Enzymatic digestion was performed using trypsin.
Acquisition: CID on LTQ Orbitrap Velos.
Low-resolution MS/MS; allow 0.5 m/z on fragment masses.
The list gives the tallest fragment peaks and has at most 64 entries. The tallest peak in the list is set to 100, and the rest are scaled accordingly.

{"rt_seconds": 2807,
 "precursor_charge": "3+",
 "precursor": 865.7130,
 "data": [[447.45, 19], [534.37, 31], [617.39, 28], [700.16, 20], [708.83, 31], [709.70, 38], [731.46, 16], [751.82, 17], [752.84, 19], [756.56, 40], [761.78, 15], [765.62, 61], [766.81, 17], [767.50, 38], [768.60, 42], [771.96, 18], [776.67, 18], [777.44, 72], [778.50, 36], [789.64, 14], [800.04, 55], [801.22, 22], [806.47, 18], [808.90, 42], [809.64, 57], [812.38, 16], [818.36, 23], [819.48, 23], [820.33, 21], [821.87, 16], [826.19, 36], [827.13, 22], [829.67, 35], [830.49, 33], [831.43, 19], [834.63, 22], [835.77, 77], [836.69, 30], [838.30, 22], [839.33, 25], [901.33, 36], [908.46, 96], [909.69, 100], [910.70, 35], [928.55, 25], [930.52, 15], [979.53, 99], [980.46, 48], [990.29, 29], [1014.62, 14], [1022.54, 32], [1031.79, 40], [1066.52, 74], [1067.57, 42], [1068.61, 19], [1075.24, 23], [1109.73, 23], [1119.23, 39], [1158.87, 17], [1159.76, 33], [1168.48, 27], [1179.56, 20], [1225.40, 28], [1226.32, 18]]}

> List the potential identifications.
- SREEDPTLTEEEISAMY(+79.97)SSVNK: 0.99

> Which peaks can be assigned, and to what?
979.53 [y8] | 908.46 [y7] | 1066.52 [y9] | 777.44 [y6] | 765.62 [b13²⁺] | 980.46 [y8+i] | 808.90 [b14²⁺] | 1067.57 [y9+i] | 1031.79 [b17²⁺] | 778.50 [y6+i] | 708.83 [b12²⁺] | 534.37 [y5] | 990.29 [y17²⁺] | 617.39 [b5] | 1225.40 [b21²⁺] | 928.55 [b8] | 1109.73 [b19-H2O²⁺] | 1075.24 [b18²⁺] | 834.63 [y14²⁺] | 1179.56 [y10] | 447.45 [y4]

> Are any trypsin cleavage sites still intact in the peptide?
Missed cleavages: 1; C-terminal to R2.

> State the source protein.
Phosphoprotein associated with glycosphingolipid-enriched microdomains 1 (PAG1, Q9NWQ8), residues 301 to 322.

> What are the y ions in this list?
y4, y5, y6, y7, y8, y9, y10, y14 and y17.